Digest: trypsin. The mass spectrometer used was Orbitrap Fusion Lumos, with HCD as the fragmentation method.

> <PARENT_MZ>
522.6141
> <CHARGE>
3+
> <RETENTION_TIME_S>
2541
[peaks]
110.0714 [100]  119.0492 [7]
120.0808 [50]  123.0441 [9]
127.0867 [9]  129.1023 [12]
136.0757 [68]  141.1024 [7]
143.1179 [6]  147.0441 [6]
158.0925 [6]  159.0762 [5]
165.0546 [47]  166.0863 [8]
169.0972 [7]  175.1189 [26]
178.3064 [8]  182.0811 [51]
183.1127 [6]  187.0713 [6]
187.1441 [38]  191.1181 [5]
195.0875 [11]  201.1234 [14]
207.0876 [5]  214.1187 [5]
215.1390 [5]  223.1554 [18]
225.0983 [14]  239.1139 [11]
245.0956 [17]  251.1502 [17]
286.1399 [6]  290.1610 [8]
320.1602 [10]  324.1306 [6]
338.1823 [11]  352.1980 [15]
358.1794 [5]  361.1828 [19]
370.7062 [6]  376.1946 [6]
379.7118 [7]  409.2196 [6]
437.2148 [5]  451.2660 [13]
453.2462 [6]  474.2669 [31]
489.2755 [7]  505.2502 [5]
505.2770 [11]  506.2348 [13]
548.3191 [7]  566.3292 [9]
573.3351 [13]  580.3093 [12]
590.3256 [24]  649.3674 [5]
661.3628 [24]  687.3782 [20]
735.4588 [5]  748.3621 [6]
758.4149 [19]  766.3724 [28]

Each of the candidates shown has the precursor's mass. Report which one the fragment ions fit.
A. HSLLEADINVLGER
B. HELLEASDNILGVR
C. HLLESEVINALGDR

Answer A: HSLLEADINVLGER. Count of matched b and y ions: 10 for A, 1 for B and 5 for C.

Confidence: 99%
Peak identities: 175.1189 y(1), 361.1828 y(3), 474.2669 y(4), 573.3351 y(5), 687.3782 y(6), 225.0983 b(2), 338.1823 b(3), 451.2660 b(4), 580.3093 b(5), 766.3724 b(7), 158.0925 y(1)-17, 207.0876 b(2)-18, 748.3621 b(7)-18, 110.0714 H immonium